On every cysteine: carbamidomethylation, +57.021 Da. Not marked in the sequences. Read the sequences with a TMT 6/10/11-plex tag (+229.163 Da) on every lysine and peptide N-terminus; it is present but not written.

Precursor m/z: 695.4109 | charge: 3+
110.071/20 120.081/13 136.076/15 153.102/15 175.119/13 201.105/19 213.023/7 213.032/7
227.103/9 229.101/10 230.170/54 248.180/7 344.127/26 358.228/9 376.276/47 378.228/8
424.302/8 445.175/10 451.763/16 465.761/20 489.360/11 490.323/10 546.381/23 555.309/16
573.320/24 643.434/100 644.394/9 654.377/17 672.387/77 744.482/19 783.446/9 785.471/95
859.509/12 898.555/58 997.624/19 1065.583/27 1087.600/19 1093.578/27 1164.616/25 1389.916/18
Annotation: y1 = 376.276 | y2 = 489.360 | y3 = 546.381 | y4 = 643.434 | y5 = 744.482 | y6 = 859.509 | y8 = 1087.600 | b1 = 358.228 | b3 = 573.320 | b4 = 672.387 | b5 = 785.471 | b6 = 898.555 | b7 = 997.624 | b3-18 = 555.309 | b4-18 = 654.377 | a4 = 644.394 | internal-PM-28 = 201.105 | internal-PM = 229.101 | internal-PMD = 344.127 | internal-PMDT = 445.175 | tag ion = 230.170
Best match: QQSVLLVPMDTPGIK
Match probability: 0.99
Theoretical neutral mass: 2083.2117 Da | Mass error: -0.4 ppm | Explained intensity: 71% | Bonds covered: 12 of 14 | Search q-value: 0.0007 | Protein: Acyl-CoA dehydrogenase family member 10 (ACAD10, Q6JQN1) | Position in protein: 853-867 | Species: Homo sapiens | Measured neutral mass: 2083.211 Da | Residues whose order the peaks leave open: Q2-S3, P8-M9

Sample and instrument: Species of origin: Homo sapiens. Recorded for this sample: material: esophageal biopsy; multiplexed: Barrett's esophagus, paired adjacent normal and non-Barrett's control biopsies. Digestion was done with trypsin. Instrument for these spectra: Q Exactive HF-X. Charge deconvolution was applied to those fragments whose charge was readable.